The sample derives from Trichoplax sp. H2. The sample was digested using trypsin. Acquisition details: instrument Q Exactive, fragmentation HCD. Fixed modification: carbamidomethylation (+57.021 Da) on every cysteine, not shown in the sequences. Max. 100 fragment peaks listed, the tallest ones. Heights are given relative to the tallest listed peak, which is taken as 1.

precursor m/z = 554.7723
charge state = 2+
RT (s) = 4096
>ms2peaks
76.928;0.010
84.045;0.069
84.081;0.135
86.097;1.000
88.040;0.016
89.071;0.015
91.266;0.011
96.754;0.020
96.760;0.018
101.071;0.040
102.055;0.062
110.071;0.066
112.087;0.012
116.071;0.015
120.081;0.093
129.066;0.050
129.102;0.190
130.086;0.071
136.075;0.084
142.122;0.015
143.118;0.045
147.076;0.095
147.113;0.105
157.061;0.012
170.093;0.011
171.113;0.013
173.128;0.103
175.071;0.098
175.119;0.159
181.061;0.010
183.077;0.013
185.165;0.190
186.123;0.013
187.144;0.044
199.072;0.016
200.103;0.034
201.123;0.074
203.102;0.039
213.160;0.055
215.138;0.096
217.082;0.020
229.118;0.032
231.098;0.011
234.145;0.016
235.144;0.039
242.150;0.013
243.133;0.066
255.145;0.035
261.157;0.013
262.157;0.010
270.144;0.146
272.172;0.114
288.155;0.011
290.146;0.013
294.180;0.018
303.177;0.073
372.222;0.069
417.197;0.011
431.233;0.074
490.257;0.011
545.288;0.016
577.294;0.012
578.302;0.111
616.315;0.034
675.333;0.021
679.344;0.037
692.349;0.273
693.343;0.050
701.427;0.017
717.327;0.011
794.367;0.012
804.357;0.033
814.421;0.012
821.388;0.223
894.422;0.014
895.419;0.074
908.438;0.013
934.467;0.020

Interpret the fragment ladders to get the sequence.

Charge 2+ and m/z 554.7723 put the neutral mass of the precursor at 1107.530 Da.

y ladder (C-terminus first), start = water + proton (19.018):
y1 175.119: +156.101 = R
y2 303.177: +128.058 = Q
y3 431.233: +128.056 = Q
y4 578.302: +147.069 = F
y5 692.349: +114.047 = N
y6 821.388: +129.039 = E
y7 934.467: +113.079 = L/I
Final y -> MH+: 174.07 = possibly S + S

Starting from a proton (1.007), the b series reads from the N-terminus:
b2 175.071: +174.064 = possibly S + S
b3 288.155: +113.084 = L/I
b4 417.197: +129.042 = E

That gives {174.064}LENFQQR; these steps do not settle the rest. Each L may be isoleucine.

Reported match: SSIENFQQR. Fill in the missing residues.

174.064 = SS (calculated 174.064)
Total: 1107.531 Da calculated, 1107.530 Da from the precursor.

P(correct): 0.99
Peak annotations: immonium E-H2O 84.045, immonium L/I 86.097, immonium Q 101.071, immonium E 102.055, immonium R-NH3 112.087, immonium F 120.081, a2 147.076, b2-H2O 157.061, internal SI-CO 173.128, b2 175.071, y1 175.119, internal SI 201.123, internal IE-CO 215.138, internal IE 243.133, b3-H2O 270.144, b3 288.155, y2 303.177, b4 417.197, y3 431.233, y4 578.302, y5 692.349, y6-NH3 804.357, y6 821.388, y7 934.467